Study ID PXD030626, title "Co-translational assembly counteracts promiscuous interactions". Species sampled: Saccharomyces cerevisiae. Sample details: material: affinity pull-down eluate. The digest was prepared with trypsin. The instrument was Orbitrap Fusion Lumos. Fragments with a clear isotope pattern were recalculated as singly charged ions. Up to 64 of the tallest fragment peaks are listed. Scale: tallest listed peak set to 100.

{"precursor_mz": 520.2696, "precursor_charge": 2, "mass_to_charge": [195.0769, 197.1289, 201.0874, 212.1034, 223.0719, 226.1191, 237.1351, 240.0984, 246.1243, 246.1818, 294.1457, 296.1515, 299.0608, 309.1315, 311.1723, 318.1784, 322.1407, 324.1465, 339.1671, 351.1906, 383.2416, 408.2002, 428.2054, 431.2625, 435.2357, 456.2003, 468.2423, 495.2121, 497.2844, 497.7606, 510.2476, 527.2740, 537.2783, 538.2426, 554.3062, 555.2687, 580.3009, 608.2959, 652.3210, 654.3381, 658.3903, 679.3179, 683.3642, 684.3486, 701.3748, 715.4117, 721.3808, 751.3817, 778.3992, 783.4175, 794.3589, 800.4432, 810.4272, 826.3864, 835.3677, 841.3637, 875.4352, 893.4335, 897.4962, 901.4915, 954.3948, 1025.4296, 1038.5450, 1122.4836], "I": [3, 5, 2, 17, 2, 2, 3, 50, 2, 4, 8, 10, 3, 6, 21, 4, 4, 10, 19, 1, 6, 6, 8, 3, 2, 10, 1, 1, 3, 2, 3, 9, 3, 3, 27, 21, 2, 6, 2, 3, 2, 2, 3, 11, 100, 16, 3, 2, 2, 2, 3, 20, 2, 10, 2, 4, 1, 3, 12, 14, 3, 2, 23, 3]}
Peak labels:
mz,ion
197.13,internal-PV
212.10,a2
223.07,b2-NH3
237.14,internal-HV
240.10,b2
246.18,y2
309.13,internal-GNH
311.17,a3
322.14,b3-NH3
339.17,b3
351.19,y6^2
383.24,y3
408.20,internal-GNHV
456.20,internal-FGNH
497.28,y4
537.28,y5-NH3
554.31,y5
652.32,internal-PVFGNH
684.35,y6-NH3
701.37,y6
783.42,y7-NH3
794.36,b7
800.44,y7
893.43,b8
897.50,y8
Proposed peptides:
1. [Formyl]-NPVFGNHVK	80%
2. anything else	20%
Neutral mass: 1038.525 Da